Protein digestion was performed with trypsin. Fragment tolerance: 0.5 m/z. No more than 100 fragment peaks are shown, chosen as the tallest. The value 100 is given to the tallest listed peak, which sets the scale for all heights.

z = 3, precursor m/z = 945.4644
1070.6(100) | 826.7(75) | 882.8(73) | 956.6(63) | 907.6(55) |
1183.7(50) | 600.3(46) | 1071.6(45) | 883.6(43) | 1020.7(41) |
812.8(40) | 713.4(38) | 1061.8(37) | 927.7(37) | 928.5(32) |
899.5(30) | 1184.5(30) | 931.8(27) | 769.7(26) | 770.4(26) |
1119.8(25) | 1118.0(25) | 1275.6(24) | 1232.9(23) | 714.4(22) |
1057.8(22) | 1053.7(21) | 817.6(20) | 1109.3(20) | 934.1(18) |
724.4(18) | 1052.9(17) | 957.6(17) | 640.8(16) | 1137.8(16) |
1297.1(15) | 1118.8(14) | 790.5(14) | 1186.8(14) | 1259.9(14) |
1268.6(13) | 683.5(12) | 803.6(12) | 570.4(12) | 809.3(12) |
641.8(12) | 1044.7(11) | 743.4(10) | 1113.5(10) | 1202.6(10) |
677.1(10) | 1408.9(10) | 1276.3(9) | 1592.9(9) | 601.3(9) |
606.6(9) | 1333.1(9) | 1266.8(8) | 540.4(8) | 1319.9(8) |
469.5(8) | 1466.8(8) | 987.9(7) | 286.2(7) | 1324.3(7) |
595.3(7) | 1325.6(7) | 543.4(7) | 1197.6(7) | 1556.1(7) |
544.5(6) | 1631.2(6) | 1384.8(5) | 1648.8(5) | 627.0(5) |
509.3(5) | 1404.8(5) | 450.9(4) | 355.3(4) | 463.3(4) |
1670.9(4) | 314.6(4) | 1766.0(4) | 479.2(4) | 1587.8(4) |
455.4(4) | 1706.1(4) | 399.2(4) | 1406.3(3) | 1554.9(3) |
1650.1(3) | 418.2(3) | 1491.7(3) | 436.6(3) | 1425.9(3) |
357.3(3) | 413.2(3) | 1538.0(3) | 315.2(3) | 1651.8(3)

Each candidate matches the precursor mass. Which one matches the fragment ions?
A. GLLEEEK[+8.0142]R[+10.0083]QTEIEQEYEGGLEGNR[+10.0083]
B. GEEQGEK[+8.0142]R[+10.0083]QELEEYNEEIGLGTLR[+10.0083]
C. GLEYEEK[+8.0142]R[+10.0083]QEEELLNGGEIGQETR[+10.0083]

Selected: C, GLEYEEK[+8.0142]R[+10.0083]QEEELLNGGEIGQETR[+10.0083]. How many b and y ions does each candidate match? 8 for A, 6 for B and 25 for C.

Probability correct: 0.99
Fragment assignments: 286.2 y2, 357.3 y6++, 463.3 b4, 543.4 y4, 600.3 y5, 601.3 y5 13C, 713.4 y6, 714.4 y6 13C, 817.6 b13-H2O++, 826.7 b13++, 882.8 b14++, 899.5 y8, 956.6 y9, 957.6 y9 13C, 1057.8 y18++, 1061.8 b18++, 1070.6 y10, 1071.6 y10 13C, 1109.3 b19-H2O++, 1118.0 b19++, 1137.8 b20-H2O++, 1183.7 y11, 1184.5 y11 13C, 1186.8 y20++, 1268.6 y21++, 1554.9 y14, 1651.8 b13